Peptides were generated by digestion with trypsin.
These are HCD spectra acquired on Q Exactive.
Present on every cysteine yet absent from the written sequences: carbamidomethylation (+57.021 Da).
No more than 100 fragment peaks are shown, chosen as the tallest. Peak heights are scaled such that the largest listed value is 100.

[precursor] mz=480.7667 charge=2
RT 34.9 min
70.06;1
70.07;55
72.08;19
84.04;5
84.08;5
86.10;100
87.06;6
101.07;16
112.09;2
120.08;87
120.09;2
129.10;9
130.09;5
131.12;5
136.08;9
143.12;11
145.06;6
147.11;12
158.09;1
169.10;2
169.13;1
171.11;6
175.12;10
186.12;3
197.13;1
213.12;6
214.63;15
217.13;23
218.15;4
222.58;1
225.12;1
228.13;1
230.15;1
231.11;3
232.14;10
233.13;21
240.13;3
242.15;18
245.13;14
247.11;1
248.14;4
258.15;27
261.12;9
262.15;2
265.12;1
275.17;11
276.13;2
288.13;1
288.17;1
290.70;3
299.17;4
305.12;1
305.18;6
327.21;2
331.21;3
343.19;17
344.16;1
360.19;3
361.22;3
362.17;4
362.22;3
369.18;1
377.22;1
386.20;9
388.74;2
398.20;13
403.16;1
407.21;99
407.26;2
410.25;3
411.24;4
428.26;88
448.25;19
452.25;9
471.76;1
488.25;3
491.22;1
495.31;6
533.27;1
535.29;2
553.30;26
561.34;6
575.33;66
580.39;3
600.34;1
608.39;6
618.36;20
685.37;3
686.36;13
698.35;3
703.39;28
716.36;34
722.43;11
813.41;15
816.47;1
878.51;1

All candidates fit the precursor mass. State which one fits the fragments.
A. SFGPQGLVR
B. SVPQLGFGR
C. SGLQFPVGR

Answer: C

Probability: 99%
Fragment ions: 175.12 y1 | 232.14 y2 | 331.21 y3 | 428.26 y4 | 214.63 y4++ | 575.33 y5 | 288.17 y5++ | 703.39 y6 | 816.47 y7 | 145.06 b2 | 258.15 b3 | 386.20 b4 | 533.27 b5 | 158.09 y1-NH3 | 410.25 y4-H2O | 411.24 y4-NH3 | 686.36 y6-NH3 | 240.13 b3-H2O | 369.18 b4-NH3 | 230.15 a3 | 471.76 precursor-H2O++ | 143.12 internal GL-CO | 169.13 internal PV-CO | 171.11 internal GL | 197.13 internal PV | 217.13 internal FP-CO | 242.15 internal LQ | 245.13 internal FP | 248.14 internal QF-CO | 276.13 internal QF | 299.17 internal GLQ | 70.07 imm(P) | 72.08 imm(V) | 84.04 imm(Q-NH3) | 86.10 imm(L/I) | 101.07 imm(Q) | 112.09 imm(R-NH3) | 120.08 imm(F)